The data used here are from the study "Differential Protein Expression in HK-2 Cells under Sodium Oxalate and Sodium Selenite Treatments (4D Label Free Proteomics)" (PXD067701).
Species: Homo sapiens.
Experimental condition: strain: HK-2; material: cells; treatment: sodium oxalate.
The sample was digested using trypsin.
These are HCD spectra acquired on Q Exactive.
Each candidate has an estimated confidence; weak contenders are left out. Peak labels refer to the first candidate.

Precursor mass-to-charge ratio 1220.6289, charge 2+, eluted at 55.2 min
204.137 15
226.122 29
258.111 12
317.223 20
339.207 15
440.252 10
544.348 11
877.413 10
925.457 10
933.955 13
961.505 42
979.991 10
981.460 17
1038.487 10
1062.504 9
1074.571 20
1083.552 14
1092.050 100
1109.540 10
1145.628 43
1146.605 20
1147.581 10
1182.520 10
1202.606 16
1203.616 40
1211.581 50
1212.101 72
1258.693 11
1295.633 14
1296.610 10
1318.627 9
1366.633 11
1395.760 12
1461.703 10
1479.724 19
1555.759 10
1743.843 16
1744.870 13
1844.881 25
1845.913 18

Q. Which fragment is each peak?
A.
ion	m/z
y2	204.137
b2	258.111
y3	317.223
internal PQLT	440.252
y5	544.348
y9	961.505
b19^2+	1062.504
y10	1074.571
y20-NH3^2+	1083.552
y20^2+	1092.050
y11	1145.628
y21-NH3^2+	1147.581
b10	1182.520
prec-NH3^2+	1212.101
y12	1258.693
b12	1366.633
y13	1395.760
b13-H2O	1461.703
b13	1479.724
y14	1555.759
y16	1743.843
y17	1844.881

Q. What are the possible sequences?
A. EQPQLTSTC(+57.02)HIAISNSENLLGK - near certain

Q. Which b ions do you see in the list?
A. b2, b10, b12, b13 and b19.

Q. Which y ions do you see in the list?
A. y2, y3, y5, y9, y10, y11, y12, y13, y14, y16, y17 and y20.